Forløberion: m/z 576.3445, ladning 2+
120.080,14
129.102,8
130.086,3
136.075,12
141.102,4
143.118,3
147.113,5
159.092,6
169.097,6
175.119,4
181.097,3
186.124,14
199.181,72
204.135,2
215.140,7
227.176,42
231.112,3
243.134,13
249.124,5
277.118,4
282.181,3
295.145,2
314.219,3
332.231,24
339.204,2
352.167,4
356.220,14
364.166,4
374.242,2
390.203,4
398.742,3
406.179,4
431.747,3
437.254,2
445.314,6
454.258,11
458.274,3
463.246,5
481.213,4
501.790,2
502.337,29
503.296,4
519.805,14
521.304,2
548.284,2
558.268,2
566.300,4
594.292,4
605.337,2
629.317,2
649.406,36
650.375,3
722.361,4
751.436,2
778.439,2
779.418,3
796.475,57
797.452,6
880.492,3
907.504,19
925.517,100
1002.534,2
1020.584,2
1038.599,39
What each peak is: 147.11 y1 +K, 332.23 y2 +K(cam), 445.31 y3 +L, 502.34 y4 +G, 649.41 y5 +F, 796.48 y6 +F, 398.74 y6++, 925.52 y7 +E, 1038.60 y8 +L, 519.81 y8++, 227.18 b2 +IL, 356.22 b3 +E, 129.10 y1-H2O, 130.09 y1-NH3, 314.22 y2-H2O, 907.50 y7-H2O, 454.26 y7-H2O++, 1020.58 y8-H2O, 199.18 a2, 215.14 int LE-CO, 243.13 int LE, 249.12 int EF-CO, 277.12 int EF, 295.15 int FF, 352.17 int FFG, 390.20 int LEF, 481.21 int EFFG, 503.30 int FGLK(cam), 120.08 imm F
Best match: ILEFFGLK(cam)K - 75%
Neutral mass: 1150.674 Da

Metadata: The biological source of the sample is Mus musculus. Conditions of this sample: material: liver; extract: carbamyl-lysine peptide immunoenrichment. Protein cleavage by trypsin. Note that the data were acquired on Orbitrap Fusion Lumos with HCD fragmentation.